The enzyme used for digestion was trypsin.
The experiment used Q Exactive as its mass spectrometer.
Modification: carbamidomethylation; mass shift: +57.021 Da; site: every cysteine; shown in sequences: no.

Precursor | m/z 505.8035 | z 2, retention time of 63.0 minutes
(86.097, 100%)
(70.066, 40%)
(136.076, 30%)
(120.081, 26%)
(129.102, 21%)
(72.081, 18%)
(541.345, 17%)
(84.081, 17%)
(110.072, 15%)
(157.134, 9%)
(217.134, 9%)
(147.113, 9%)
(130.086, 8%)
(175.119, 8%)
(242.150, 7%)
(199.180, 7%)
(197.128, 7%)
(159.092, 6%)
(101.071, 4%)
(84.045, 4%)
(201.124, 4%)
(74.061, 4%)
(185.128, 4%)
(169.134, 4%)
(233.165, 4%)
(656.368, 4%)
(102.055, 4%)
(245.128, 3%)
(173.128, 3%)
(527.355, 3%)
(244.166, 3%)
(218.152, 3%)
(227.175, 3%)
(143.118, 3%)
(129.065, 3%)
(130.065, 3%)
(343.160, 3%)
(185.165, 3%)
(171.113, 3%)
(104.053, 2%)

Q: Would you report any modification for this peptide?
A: No reportable modification.

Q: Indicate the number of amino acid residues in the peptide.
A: A total of 10 residues.

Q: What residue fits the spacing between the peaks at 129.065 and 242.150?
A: Taking the difference yields 113.085, in agreement with leucine or isoleucine (L/I), residue mass 113.084.

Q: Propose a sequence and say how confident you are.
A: AGLLDPVIGR
Confidence in the match: very high
Competing matches: none

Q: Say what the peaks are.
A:
| m/z | ion |
|---|---|
| 175.119 | y1+ +R |
| 541.345 | y5+ |
| 656.368 | y6+ +D |
| 129.065 | b2+ +AG |
| 242.150 | b3+ +L |
| 101.071 | a2+ |
| 143.118 | int GL-CO |
| 169.134 | int PV-CO |
| 171.113 | int GL |
| 197.128 | int PV |
| 199.180 | int LL-CO |
| 227.175 | int LL |
| 70.066 | Imm-P |
| 72.081 | Imm-V |
| 86.097 | Imm-L/I |

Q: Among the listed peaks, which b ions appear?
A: b2 and b3.

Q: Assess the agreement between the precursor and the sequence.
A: Taking 505.8033 as the calculated m/z, the error equals +0.4 ppm.